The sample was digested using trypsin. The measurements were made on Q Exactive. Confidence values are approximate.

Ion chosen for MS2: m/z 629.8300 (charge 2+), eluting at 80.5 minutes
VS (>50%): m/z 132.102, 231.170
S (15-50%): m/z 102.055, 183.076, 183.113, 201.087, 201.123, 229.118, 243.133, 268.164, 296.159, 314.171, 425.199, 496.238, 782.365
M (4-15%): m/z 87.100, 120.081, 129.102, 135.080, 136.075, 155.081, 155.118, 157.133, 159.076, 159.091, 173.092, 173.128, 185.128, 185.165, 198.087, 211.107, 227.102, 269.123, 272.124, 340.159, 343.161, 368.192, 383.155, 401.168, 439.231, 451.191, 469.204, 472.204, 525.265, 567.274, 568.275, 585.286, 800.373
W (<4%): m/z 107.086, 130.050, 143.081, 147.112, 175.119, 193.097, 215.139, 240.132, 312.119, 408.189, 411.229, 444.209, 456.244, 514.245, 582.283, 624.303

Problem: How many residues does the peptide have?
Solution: Length: 13 residues.

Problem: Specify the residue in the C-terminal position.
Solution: Residue: leucine or isoleucine (L/I).

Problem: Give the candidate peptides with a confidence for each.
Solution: EAIEAAGGTVEVI
Probability correct: 0.99
Also possible: -

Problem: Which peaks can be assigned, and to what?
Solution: 132.102 = y1; 231.170 = y2; 201.087 = b2; 314.171 = b3; 514.245 = b5; 585.286 = b6; 800.373 = b9; 183.076 = b2-H2O; 296.159 = b3-H2O; 425.199 = b4-H2O; 496.238 = b5-H2O; 567.274 = b6-H2O; 624.303 = b7-H2O; 782.365 = b9-H2O; 102.055 = a1; 173.092 = a2; 143.081 = int AA; 157.133 = int AI-CO; 159.076 = int GT; 173.128 = int TV-CO; 183.113 = int TV-H2O; 185.128 = int AI; 201.123 = int TV; 211.107 = int VE-H2O; 215.139 = int IE-CO; 229.118 = int VE; 243.133 = int IE; 272.124 = int EAA

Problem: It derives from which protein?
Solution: Large ribosomal subunit protein uL15 (rplO, A0A0B6AQF7), residues 134 to 146.

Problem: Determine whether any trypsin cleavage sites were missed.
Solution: No missed sites.